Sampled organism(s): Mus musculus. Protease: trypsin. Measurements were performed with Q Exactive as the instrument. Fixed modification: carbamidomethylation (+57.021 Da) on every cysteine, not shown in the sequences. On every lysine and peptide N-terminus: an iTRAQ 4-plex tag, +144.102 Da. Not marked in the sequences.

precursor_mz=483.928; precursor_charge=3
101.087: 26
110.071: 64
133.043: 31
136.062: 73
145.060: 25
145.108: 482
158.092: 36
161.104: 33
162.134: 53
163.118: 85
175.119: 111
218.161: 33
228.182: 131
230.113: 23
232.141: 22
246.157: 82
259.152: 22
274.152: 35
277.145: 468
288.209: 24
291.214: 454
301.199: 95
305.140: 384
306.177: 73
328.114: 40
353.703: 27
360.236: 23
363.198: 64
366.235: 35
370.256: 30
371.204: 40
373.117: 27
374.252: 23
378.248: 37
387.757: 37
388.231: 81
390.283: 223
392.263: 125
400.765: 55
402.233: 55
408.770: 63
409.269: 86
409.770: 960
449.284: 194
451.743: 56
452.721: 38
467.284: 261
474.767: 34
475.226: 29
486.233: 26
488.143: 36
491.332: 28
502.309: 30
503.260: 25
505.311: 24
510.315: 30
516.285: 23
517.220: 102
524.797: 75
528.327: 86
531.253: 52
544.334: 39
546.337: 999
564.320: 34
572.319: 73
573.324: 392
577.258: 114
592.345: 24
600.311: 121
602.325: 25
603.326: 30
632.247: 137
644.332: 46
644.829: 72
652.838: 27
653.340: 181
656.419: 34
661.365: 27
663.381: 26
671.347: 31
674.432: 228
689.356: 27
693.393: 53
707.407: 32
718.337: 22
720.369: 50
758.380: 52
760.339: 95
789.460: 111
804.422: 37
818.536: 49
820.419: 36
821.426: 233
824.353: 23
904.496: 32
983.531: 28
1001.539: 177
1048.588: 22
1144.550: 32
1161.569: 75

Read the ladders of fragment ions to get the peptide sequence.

From precursor m/z 483.928 and charge 3+, the neutral mass comes to 1448.762 Da.

For the y series, read from the C-terminus and start from water plus a proton (19.018):
y1 291.214: +272.196 = K(+144.10)
y2 392.263: +101.049 = T
y3 449.284: +57.021 = G
y4 546.337: +97.053 = P
y5 818.536: +272.199 = K(+144.10)
y7 1048.588: +230.052 = possibly D + D
Delta mass, final y ion to intact peptide (MH+): 401.18 = tentatively C(+57.02) + P, after taking off the terminal +144.10, order unknown

With a proton (1.007) as the starting point, the b ladder from the N-terminus reads:
b1 305.140: +304.133 = C(+57.02) with the terminal +144.10
b3 517.220: +212.080 = tentatively D + P, order unknown
b4 632.247: +115.027 = D

Across the two ladders, b 305.140 to the complement of y 1048.588: 97.05 = P
Across the two ladders, b 517.220 to the complement of y 1048.588: 115.03 = D

Matched peptide: CPDDKPGTK. Calculated mass: 1448.766 Da.

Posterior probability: 0.99
Ion assignments: 546.337 (y4+) | 409.770 (y5++) | 145.108 (cleaved tag) | 277.145 (a1+) | 291.214 (y1+) | 573.324 (y8++) | 305.140 (b1+) | 467.284 (y6++) | 449.284 (y3+) | 632.247 (b4+) | 392.263 (y2+) | 600.311 (internal PDDK) | 517.220 (b3+) | 528.327 (y4-H2O+) | 388.231 (internal DK) | 524.797 (y7++) | 400.765 (y5-H2O++) | 818.536 (y5+) | 328.114 (internal PDD) | 452.721 (b5++) | 564.320 (y8-H2O++) | 133.043 (immonium C(cam)) | 370.256 (internal KP) | 503.260 (internal DDK) | 374.252 (y2-H2O+) | 516.285 (y7-NH3++) | 360.236 (internal DK-CO) | 1048.588 (y7+)